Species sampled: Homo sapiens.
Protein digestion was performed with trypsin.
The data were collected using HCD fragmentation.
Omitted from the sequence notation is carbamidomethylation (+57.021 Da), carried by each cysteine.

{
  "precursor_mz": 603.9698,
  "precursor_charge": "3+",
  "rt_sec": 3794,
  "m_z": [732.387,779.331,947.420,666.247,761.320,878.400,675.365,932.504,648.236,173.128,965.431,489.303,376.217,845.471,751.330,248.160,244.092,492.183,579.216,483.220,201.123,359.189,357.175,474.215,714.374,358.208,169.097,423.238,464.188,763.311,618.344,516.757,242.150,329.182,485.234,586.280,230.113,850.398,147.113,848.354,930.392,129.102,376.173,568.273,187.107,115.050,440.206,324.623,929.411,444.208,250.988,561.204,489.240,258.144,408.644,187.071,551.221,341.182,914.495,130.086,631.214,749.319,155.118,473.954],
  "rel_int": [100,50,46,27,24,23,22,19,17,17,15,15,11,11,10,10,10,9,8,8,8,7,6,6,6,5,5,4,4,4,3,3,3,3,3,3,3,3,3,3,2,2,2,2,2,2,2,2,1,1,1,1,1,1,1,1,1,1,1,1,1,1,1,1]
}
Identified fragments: internal-GG (115.050), y1-H2O (129.102), y1-NH3 (130.086), y1 (147.113), internal-VS-H2O (169.097), internal-SL-CO (173.128), internal-GE (187.071), internal-VS (187.107), internal-SL (201.123), internal-QT (230.113), internal-IQ (242.150), internal-EN (244.092), y2 (248.160), internal-SLG (258.144), b6-H2O(2+) (324.623), y6-H2O(2+) (329.182), internal-LGGE (357.175), y3-H2O (358.208), y3-NH3 (359.189), y3 (376.217), y8(2+) (423.238), a4 (464.188), b9-H2O(2+) (474.215), b9(2+) (483.220), y4 (489.303), b4 (492.183), a5 (551.221), b5-H2O (561.204), b11(2+) (568.273), b5 (579.216), y5 (618.344), b6-H2O (648.236), b6 (666.247), y6 (675.365), y7-H2O (714.374), y7 (732.387), b7-H2O (761.320), b7 (779.331), y8 (845.471), a8 (850.398), b8 (878.400), y9-H2O (914.495), y9 (932.504), b9-H2O (947.420), b9 (965.431)
Putative peptide: (pyro)-QENHSSLVSLGGEIQTK (very high, 99%)
Chemical formula: C76H124N22O29
Precursor error: -1.6 ppm
Matched intensity: 92%
Cleavages seen: 13 of 16
Taxon: Homo sapiens
Neutral mass: 1808.888 Da
Residues whose order the peaks leave open: Q1-H4